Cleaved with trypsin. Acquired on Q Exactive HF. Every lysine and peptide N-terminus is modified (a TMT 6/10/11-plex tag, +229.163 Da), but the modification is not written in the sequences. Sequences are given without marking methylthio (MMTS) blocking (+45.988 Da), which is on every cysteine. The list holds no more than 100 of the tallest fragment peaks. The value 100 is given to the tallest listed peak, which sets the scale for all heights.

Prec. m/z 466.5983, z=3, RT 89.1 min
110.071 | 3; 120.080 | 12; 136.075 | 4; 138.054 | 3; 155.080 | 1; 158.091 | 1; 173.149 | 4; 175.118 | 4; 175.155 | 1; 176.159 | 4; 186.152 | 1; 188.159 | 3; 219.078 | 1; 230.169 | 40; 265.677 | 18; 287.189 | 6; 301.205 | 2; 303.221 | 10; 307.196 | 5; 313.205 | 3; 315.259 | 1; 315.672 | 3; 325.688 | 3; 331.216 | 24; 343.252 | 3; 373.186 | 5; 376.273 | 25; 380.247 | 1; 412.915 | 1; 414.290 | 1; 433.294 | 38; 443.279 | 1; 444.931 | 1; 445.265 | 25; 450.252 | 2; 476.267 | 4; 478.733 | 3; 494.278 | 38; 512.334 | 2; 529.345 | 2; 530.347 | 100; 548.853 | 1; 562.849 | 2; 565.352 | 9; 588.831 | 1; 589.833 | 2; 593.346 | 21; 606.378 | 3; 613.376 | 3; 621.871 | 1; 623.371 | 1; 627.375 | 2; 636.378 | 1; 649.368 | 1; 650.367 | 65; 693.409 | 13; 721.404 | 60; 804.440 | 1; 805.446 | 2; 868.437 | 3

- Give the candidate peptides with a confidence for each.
  TYVGAM(ox)PGK, near certain

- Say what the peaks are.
  * 530.347 = y3+
* 650.367 = b4+
* 721.404 = b5+
* 230.169 = whole tag
* 433.294 = y2+
* 494.278 = b2+
* 376.273 = y1+
* 445.265 = prec-CH4SO+++
* 331.216 = b1+
* 593.346 = b3+
* 265.677 = y3++
* 693.409 = a5+
* 303.221 = a1+
* 565.352 = a3+
* 136.075 = immonium Y
* 476.267 = b2-H2O+
* 868.437 = b6+
* 805.446 = y6+
* 512.334 = y3-H2O+
* 804.440 = b6-CH4SO+
* 155.080 = int(PG)
* 219.078 = int(AM(ox))

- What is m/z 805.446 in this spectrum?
  For m/z 805.446, the assignment is y6+: the last 6 residues (GAMPGK), charge 1+.